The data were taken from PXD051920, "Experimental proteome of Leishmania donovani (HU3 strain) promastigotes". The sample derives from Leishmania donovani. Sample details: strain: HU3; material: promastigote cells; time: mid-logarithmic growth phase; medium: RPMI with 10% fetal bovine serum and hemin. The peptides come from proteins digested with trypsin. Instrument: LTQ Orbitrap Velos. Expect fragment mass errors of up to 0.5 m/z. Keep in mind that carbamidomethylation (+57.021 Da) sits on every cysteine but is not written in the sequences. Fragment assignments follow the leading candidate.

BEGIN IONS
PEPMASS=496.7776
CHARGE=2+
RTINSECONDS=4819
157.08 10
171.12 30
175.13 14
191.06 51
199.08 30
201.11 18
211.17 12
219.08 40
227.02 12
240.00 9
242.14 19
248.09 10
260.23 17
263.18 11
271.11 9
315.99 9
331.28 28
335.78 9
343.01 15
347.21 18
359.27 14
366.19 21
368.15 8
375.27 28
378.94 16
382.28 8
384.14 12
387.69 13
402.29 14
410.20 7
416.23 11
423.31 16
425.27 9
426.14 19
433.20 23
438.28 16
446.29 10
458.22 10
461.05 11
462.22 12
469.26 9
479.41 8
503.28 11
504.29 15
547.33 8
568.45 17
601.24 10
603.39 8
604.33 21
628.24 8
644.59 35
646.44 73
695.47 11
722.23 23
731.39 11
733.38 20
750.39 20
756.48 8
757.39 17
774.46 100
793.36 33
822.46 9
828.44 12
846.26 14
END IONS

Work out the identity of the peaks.
y2 = 260.23; y3 = 331.28; y4 = 402.29; y5 = 503.28; y6 = 646.44; y7 = 774.46; b2 = 219.08; b3 = 347.21; b7 = 733.38; y7-H2O = 756.48; y7-NH3 = 757.39; b2-H2O = 201.11; b8-H2O = 828.44; a2 = 191.06

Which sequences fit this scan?
* AFQE[Methyl]TAALK: very likely, 90%

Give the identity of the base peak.
m/z 774.46 represents y7, namely the last 7 residues (QETAALK), charge 1+.

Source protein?
Paraflagellar rod family protein (CGC21_24670, A0A504XQ10), residues 2164 to 2172; it is shared, with other genes numbering 3.